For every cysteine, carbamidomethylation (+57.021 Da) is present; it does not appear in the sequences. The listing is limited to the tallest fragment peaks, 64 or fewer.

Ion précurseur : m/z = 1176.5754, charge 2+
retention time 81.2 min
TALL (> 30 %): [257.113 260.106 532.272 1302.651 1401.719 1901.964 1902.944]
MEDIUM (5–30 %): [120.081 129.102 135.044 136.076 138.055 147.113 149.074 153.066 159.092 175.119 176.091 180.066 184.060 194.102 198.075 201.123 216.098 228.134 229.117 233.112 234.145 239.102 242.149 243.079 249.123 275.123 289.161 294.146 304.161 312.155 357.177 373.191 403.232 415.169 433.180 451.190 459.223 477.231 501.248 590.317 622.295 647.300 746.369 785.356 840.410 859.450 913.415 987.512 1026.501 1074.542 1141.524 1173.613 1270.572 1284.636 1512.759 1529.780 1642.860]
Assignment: EVTFAFEGGISQFVSYLNESK
Assignment confidence: fairly high
Runners-up: n/a
Modifications: none | Molecular formula: C108H158N24O35 | Monoisotopic mass: 2351.1321 Da | Precursor error: +1.7 ppm | Share of listed intensity explained: 16% | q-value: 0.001 | Taxon: Treponema denticola | Neutral mass: 2351.136 Da
Matched peaks: {"120.081": "imm. F", "136.076": "imm. Y", "840.410": "y7", "129.102": "y1-H2O", "201.123": "a2", "312.155": "b3-H2O", "229.117": "b2", "477.231": "b4", "1512.759": "b14", "1284.636": "y11-NH3", "590.317": "y5", "234.145": "y2", "147.113": "y1", "459.223": "b4-H2O"}

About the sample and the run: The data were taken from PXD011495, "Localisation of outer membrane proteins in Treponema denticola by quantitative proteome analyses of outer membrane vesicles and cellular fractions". The sample originates from Treponema denticola ATCC 35405. Experimental condition: strain: ATCC 35405. The peptides come from proteins digested with trypsin. Source instrument: Q Exactive.